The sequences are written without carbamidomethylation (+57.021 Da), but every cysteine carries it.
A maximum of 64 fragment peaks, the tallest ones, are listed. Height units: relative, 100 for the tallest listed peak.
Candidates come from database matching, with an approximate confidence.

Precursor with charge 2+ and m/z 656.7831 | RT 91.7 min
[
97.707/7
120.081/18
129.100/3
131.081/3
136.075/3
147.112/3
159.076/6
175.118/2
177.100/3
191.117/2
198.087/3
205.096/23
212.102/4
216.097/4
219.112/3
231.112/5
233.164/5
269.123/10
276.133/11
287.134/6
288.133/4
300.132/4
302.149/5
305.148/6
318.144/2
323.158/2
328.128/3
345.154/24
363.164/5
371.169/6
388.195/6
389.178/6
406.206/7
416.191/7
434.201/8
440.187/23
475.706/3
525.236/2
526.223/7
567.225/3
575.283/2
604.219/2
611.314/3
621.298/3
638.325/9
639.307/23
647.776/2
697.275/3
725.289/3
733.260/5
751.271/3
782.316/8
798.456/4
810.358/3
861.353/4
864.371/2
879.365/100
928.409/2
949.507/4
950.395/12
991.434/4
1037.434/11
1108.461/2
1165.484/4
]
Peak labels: y1 +K at 147.112 | y4 +CME at 567.225 | y6 +GT at 725.289 | y7 +G at 782.316 | y8 +P at 879.365 | y8^2 at 440.187 | y9 +A at 950.395 | y9^2 at 475.706 | y10 +S at 1037.434 | y11 +A at 1108.461 | y12 +G at 1165.484 | b2 +FG at 205.096 | b3 +A at 276.133 | b4 +S at 363.164 | b5 +A at 434.201 | y1-H2O at 129.100 | y8-H2O at 861.353 | b4-H2O at 345.154 | b5-H2O at 416.191 | a2 at 177.100 | a5 at 406.206 | precursor-H2O^2 at 647.776 | internal AS-CO at 131.081 | internal AS at 159.076 | internal GAS-H2O at 198.087 | internal PGG at 212.102 | internal GAS at 216.097 | internal GASA at 287.134 | internal PGGTCM at 604.219 | imm F at 120.081
Top hit: FGASAPGGTCMEK
Assignment confidence: 99%
Other candidates: -
Chemical formula: C54H85N15O19S2; Calculated mass: 1311.5588 Da; Precursor error: -5.4 ppm; Explained intensity: 66%; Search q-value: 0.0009; Termini: one end was not made by the enzyme; Order not shown by the fragments: G8-T9, C10-E12

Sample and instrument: Conditions of this sample: organism: Synechococcus; treatment: cyanophage infection. Digest: trypsin. Instrument: Q Exactive (fragmentation by HCD).